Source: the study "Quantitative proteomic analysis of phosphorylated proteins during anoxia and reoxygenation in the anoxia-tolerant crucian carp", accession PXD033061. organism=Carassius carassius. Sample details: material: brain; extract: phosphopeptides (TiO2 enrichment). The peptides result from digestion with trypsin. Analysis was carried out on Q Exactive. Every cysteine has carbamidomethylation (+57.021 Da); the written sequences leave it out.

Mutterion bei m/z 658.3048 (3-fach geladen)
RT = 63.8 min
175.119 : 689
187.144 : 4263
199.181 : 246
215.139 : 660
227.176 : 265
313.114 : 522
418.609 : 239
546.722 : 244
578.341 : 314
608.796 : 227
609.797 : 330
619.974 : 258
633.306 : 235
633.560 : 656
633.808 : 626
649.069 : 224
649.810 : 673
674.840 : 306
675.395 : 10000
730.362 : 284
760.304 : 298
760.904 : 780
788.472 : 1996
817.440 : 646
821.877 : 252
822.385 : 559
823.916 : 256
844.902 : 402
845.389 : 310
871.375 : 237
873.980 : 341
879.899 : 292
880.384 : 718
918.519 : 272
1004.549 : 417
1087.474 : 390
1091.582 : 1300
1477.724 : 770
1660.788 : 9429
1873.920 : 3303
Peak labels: y1 at 175.12 | a2 at 187.14 | b2 at 215.14 | y4 at 578.34 | y11^2+ at 674.84 | y5 at 675.40 | y12-H2O^2+ at 730.36 | y6 at 788.47 | b8-H3PO4 at 871.38 | y14^2+ at 879.90 | y8 at 1004.55 | y9 at 1091.58 | y12 at 1477.72 | y14-H3PO4 at 1660.79
Best match: TIS[+79.9663]NEQESSELPFQKR
Confidence in the match: 98%
Chemical formula: C80H130N23O33P | Theoretical neutral mass: 1971.8939 Da | Matched intensity: 70% | Bonds covered: 9 of 15 | Order taken from the database: T1-I2, S3-N4, Q6-E7, S9-E10, F13-K15